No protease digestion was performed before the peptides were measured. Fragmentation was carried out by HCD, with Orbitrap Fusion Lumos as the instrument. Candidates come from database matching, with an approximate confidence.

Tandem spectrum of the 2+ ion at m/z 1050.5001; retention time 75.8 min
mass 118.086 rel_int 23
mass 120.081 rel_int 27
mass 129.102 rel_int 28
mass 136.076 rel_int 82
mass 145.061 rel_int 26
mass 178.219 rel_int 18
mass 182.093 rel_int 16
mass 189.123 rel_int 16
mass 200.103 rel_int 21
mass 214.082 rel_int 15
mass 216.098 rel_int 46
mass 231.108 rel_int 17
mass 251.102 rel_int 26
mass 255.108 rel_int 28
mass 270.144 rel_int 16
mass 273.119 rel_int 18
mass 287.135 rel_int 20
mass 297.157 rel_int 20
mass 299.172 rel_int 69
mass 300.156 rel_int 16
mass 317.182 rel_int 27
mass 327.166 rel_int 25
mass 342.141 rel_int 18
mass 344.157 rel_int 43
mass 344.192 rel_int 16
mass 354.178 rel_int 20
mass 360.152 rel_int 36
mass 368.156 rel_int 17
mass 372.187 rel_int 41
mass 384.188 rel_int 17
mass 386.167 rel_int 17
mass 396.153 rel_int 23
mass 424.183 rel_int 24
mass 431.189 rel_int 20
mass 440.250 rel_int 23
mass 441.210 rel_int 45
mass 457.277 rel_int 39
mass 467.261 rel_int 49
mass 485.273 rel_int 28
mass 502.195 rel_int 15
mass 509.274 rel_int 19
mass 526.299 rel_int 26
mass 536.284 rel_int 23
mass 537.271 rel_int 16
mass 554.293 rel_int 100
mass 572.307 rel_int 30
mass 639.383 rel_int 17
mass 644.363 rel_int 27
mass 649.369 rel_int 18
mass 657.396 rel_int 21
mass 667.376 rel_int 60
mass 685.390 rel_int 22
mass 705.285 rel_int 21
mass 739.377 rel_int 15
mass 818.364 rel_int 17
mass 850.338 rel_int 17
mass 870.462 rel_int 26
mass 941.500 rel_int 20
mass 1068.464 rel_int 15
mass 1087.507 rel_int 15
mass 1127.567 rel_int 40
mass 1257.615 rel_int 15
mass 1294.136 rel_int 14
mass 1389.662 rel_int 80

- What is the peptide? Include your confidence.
  LGSGGLSIGQAGEFDYSGSQAV, 99%

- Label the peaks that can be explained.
    118.086 y1
  120.081 imm. F
  136.076 imm. Y
  145.061 int. GS
  189.123 y2
  200.103 int. QA
  216.098 int. SQ
  251.102 int. YS
  255.108 int. GSQ-H2O
  273.119 int. GSQ
  287.135 int. SQA
  297.157 b4-H2O
  299.172 y3-H2O
  300.156 y3-NH3
  317.182 y3
  344.157 int. GSQA
  344.192 a5
  354.178 b5-H2O
  360.152 int. SGSQ
  372.187 b5
  386.167 int. QAGE
  457.277 a6
  467.261 b6-H2O
  485.273 b6
  554.293 b7-H2O
  572.307 b7
  657.396 a8
  667.376 b8-H2O
  685.390 b8
  870.462 b10
  941.500 b11
  1127.567 b13
  1257.615 b14-NH3
  1389.662 b15

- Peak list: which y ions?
  y1, y2 and y3.

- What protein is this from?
  Carbamoyl-phosphate synthase [ammonia], mitochondrial (CPS1, P31327), residues 428 to 449.